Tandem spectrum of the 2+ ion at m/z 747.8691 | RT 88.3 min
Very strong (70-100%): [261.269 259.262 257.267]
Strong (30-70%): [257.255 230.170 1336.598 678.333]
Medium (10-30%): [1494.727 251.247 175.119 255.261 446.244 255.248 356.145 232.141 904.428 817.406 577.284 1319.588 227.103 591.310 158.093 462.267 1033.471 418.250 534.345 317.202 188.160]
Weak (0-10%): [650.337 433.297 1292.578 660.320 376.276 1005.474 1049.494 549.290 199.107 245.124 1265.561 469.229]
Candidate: (+229.16)-SEMTPEELSSR
Assignment confidence: 99%
Modified residues: a TMT 6/10/11-plex tag on the N-terminus | Elemental formula: C58[13C]4H104N15[15N]O24S | Intensity explained: 40% | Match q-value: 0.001 | Protein: Small nuclear ribonucleoprotein Sm D2 (AM593_03203, A0A3L5TV73) | Position in protein: 29-39 | Organism: Mytilus galloprovincialis | Residues whose order the peaks leave open: P5-E6, L8-S10
Interpreted peaks: 175.119 y1+ | 462.267 y4+ | 591.310 y5+ | 817.406 y7+ | 1049.494 y9+ | 317.202 b1+ | 446.244 b2+ | 577.284 b3+ | 678.333 b4+ | 904.428 b6+ | 1033.471 b7+ | 158.093 y1-NH3+ | 245.124 y2-NH3+ | 660.320 b4-H2O+ | 418.250 a2+ | 549.290 a3+ | 650.337 a4+ | 1005.474 a7+ | 1494.727 p+ | 356.145 int. PEE | 469.229 int. PEEL | 230.170 cleaved tag

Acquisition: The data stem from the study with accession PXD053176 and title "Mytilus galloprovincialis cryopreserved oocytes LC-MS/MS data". The sample was sourced from Mytilus galloprovincialis. The sample: material: oocytes; multiplexed conditions: seawater control, DMSO 1.5 M, ethylene glycol 1.5 M, each cryoprotectant with flash freezing or monitored slow freezing; fraction: 1. The sample was digested using trypsin. MS/MS acquired on LTQ Orbitrap Elite.